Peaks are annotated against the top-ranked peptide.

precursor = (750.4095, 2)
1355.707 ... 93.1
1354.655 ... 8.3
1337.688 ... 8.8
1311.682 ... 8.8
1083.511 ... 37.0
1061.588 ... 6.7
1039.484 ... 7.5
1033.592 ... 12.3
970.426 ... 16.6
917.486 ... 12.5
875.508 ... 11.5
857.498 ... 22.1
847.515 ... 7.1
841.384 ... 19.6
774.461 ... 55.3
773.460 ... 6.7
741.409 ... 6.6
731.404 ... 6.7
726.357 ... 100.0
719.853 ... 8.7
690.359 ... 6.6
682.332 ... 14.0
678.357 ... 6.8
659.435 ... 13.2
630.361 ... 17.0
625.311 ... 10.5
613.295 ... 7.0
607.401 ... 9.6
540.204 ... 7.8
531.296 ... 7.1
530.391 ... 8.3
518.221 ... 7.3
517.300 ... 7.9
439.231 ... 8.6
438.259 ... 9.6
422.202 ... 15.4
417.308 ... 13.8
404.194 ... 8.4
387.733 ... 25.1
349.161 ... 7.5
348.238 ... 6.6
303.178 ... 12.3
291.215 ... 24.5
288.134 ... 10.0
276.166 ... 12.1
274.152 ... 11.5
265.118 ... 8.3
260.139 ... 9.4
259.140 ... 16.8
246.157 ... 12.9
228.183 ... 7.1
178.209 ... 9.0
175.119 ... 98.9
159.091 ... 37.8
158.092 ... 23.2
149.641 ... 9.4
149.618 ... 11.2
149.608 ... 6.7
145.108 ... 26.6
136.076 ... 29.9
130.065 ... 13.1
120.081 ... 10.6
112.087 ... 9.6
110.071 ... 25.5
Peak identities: 112.087 (immonium R-NH3) | 136.076 (immonium Y) | 145.108 (cleaved tag) | 158.092 (y1-NH3) | 159.091 (immonium W) | 175.119 (y1) | 259.140 (y2-NH3) | 260.139 (int TW-CO) | 265.118 (int YT) | 276.166 (y2) | 288.134 (int TW) | 387.733 (b4 2+) | 417.308 (b1) | 422.202 (y3-NH3) | 438.259 (b5 2+) | 439.231 (y3) | 530.391 (b2) | 531.296 (b6 2+) | 625.311 (y4) | 659.435 (b3) | 726.357 (y5) | 741.409 (p-H2O 2+) | 774.461 (b4) | 841.384 (y6) | 847.515 (a5) | 857.498 (b5-H2O) | 875.508 (b5) | 970.426 (y7) | 1033.592 (a6) | 1061.588 (b6) | 1083.511 (y8)
Potential peptides: {"[iTRAQ4plex]-K[iTRAQ4plex]LEDTWYTR": "firm, 99%"}
Modified residues: an iTRAQ 4-plex tag on the N-terminus and an iTRAQ 4-plex tag on K1
Calculated mass: 1498.8024 Da
Explained intensity: 62%
Bonds covered: 8 of 8
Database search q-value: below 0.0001
Species: Mus musculus
Precursor neutral mass: 1498.804 Da
Order not shown by the fragments: none

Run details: The origin of the sample is Mus musculus. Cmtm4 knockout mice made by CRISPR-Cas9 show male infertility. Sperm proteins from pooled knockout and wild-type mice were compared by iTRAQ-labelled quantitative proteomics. The sample: material: sperm; itraq mix: Cmtm4 knockout and wild type. Proteins were subjected to digestion with trypsin. The instrument in this experiment was Q Exactive.